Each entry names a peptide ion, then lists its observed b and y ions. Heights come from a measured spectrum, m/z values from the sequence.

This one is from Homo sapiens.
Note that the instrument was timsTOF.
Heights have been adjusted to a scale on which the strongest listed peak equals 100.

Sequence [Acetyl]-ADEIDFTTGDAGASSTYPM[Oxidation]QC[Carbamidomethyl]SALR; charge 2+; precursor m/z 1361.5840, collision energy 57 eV
288.203/45 y(2)
359.240/40 y(3)
446.272/69 y(4)
586.235/36 b(5)
606.303/59 y(5)
881.397/22 y(7)
978.450/100 y(8)
992.421/27 b(9)
1141.513/8 y(9)
1306.543/18 b(13)

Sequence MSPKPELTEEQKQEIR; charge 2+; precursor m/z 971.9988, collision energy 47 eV
444.228/67 b(4)
545.304/100 y(4)
783.407/26 b(7)
1273.675/57 y(10)
1499.770/25 y(12)

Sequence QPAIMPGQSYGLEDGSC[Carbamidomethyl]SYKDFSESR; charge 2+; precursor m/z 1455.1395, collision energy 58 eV
410.240/65 b(4)
541.280/100 b(5)
625.294/95 y(5)
868.416/53 y(7)
1422.595/68 y(12)

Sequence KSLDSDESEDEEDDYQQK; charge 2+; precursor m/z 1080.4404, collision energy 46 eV
444.245/37 b(4)
566.293/49 y(4)
646.304/76 b(6)
775.347/75 b(7)
862.379/66 b(8)
991.421/100 b(9)
1054.432/58 y(8)
1169.459/37 y(9)
1235.491/33 b(11)
1385.534/29 y(11)

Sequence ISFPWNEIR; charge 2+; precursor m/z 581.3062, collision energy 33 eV
417.246/37 y(3)
531.289/47 y(4)
717.368/100 y(5)
814.421/64 y(6)
961.489/7 y(7)

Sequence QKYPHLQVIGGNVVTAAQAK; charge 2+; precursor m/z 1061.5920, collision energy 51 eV
346.208/38 y(3)
417.246/45 y(4)
420.224/56 b(3)
488.283/100 y(5)
589.330/60 y(6)
654.336/85 b(5)
688.399/61 y(7)
767.420/43 b(6)
958.532/53 y(10)
994.547/48 b(8)
1015.553/74 y(11)
1107.631/24 b(9)
1128.637/50 y(12)